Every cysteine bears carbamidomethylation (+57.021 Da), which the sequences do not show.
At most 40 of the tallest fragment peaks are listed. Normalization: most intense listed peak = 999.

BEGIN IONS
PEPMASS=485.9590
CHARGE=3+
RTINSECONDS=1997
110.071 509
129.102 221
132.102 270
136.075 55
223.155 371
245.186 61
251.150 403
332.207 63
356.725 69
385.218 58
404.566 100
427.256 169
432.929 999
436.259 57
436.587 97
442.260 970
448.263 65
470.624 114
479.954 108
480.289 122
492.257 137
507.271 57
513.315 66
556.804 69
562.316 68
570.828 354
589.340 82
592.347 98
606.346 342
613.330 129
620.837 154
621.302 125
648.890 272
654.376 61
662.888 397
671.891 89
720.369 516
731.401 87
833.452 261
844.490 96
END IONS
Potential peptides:
1. RELVDRKKDALL - 99%
Monoisotopic mass: 1454.8569 Da
Bond coverage: 6 of 11
Protein: Spectrin beta chain, non-erythrocytic 1 (SPTBN1, Q01082)
Location: 941-952
Observed mass: 1454.855 Da
Stretches of unproven order: R1-D5
Assignments: 132.102 -> y1; 245.186 -> y2; 613.330 -> b5; 385.218 -> b6^2; 513.315 -> b8^2; 570.828 -> b9^2; 606.346 -> b10^2; 662.888 -> b11^2; 562.316 -> b9-NH3^2; 654.376 -> b11-NH3^2; 479.954 -> p-H2O^3; 480.289 -> p-H2O^3 isotope

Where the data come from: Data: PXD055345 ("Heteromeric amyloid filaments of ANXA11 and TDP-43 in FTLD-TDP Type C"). Source species: Homo sapiens. The sample: material: prefrontal cortex, sarkosyl-insoluble filament extract; clinical group: FTLD-TDP type C; extract: sarkosyl-insoluble, chymotrypsin digest; fraction: 2. Digest: chymotrypsin. MS2 spectra: HCD, acquired on Q Exactive Plus.